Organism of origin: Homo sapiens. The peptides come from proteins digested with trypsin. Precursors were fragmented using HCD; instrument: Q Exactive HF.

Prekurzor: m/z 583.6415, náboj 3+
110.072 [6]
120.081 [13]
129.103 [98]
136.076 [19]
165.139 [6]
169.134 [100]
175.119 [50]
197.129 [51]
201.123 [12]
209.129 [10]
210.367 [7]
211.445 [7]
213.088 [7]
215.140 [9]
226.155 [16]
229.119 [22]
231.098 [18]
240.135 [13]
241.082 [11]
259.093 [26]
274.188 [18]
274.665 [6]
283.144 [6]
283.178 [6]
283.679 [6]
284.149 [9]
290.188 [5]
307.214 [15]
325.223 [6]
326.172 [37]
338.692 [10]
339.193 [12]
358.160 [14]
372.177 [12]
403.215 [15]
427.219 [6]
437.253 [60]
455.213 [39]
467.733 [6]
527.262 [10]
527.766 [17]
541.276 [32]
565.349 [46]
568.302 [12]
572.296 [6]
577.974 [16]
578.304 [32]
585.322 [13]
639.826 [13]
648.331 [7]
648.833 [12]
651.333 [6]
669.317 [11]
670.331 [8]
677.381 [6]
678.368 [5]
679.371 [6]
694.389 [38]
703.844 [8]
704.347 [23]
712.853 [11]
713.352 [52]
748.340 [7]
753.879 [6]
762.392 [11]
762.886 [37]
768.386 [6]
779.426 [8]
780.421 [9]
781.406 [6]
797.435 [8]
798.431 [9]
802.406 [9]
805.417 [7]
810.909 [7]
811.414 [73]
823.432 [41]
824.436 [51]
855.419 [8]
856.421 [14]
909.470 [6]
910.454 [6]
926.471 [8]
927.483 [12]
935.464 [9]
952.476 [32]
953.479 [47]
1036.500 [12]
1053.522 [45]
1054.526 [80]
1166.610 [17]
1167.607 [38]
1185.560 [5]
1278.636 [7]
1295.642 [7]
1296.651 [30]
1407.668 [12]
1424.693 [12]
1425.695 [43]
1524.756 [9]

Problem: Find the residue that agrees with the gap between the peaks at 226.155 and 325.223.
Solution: Gap of 99.068 observed, consistent with residue mass 99.068 for valine (V).

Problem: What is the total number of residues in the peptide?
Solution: The peptide has 14 residues.

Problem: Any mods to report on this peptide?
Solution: No reportable modification.

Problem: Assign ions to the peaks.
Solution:
* 175.119 = y1 +R
* 274.188 = y2 +V
* 437.253 = y3 +Y
* 565.349 = y4 +K
* 283.178 = y4++
* 694.389 = y5 +E
* 823.432 = y6 +E
* 952.476 = y7 +E
* 1053.522 = y8 +T
* 527.262 = y8++
* 1166.610 = y9 +L
* 1295.642 = y10 +E
* 648.331 = y10++
* 1424.693 = y11 +E
* 712.853 = y11++
* 762.392 = y12++ +V
* 810.909 = y13++ +P
* 226.155 = b2 +KP
* 325.223 = b3 +V
* 797.435 = b7
* 926.471 = b8 +E
* 274.665 = y4-NH3++
* 338.692 = y5-H2O++
* 805.417 = y6-H2O
* 403.215 = y6-H2O++
* 935.464 = y7-NH3
* 467.733 = y7-H2O++
* 1036.500 = y8-NH3
* 1278.636 = y10-NH3
* 639.826 = y10-NH3++
* 1407.668 = y11-NH3
* 703.844 = y11-H2O++
* 704.347 = y11-NH3++
* 753.879 = y12-NH3++
* 802.406 = y13-NH3++
* 209.129 = b2-NH3
* 307.214 = b3-H2O
* 679.371 = b6-NH3
* 779.426 = b7-H2O
* 780.421 = b7-NH3
* 909.470 = b8-NH3
* 577.974 = precursor-NH3+++
* 326.172 = internal PVE
* 358.160 = internal VEE
* 372.177 = internal EEL
* 455.213 = internal PVEE
* 568.302 = internal PVEEL
* 136.076 = imm. Y
* 578.304 = precursor-NH3+++ 13C

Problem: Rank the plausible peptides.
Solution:
* KPVEELTEEEKYVR (confidence 0.99)

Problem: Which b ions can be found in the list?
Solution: b2, b3, b7 and b8.